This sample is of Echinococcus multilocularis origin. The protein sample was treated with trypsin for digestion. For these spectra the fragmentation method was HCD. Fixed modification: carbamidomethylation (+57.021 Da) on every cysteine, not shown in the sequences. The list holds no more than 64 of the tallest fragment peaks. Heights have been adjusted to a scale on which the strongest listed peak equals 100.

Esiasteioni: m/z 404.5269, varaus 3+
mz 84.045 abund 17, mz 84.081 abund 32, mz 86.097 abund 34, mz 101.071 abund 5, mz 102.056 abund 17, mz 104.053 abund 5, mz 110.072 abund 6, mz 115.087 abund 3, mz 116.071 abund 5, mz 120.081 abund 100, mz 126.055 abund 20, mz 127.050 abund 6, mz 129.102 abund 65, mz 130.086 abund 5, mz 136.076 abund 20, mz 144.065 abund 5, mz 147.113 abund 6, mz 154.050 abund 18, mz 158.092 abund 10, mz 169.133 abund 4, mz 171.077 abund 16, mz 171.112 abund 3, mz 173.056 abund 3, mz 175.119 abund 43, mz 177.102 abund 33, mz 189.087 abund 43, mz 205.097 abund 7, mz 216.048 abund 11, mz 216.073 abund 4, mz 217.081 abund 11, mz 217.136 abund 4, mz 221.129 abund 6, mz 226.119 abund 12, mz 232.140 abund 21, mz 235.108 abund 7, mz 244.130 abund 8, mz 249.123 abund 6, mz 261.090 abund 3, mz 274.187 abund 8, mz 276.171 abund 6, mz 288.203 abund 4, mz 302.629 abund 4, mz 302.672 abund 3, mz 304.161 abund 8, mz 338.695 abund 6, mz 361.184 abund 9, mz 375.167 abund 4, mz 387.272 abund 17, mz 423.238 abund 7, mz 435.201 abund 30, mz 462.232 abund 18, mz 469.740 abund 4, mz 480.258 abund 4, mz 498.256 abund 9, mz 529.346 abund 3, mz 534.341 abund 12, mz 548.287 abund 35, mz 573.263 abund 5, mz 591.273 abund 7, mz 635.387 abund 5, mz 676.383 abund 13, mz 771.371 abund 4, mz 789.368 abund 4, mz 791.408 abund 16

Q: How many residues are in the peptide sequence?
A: 10 residues in total.

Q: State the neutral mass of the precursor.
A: The neutral mass is 1210.559 Da, from (m/z − 1.00728) × 3.

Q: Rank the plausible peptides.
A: SEGFDKIMER
Est. probability: 0.90

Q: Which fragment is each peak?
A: 175.119 y1 | 304.161 y2 | 435.201 y3 | 548.287 y4 | 676.383 y5 | 338.695 y5 2+ | 791.408 y6 | 469.740 y7 2+ | 498.256 y8 2+ | 217.081 b2 | 158.092 y1-NH3 | 189.087 a2 | 177.102 int. GF-CO | 205.097 int. GF | 244.130 int. DK | 261.090 int. ME | 84.045 imm. E-H2O | 84.081 imm. K-NH3 | 86.097 imm. L/I | 102.056 imm. E | 104.053 imm. M | 120.081 imm. F
Further peaks fit a co-eluting peptide: FKFPTETEGR, charge 3, m/z 404.54; its peaks: 232.140 y2 | 276.171 b2 | 361.184 y3 | 423.238 b3 | 462.232 y4 | 591.273 y5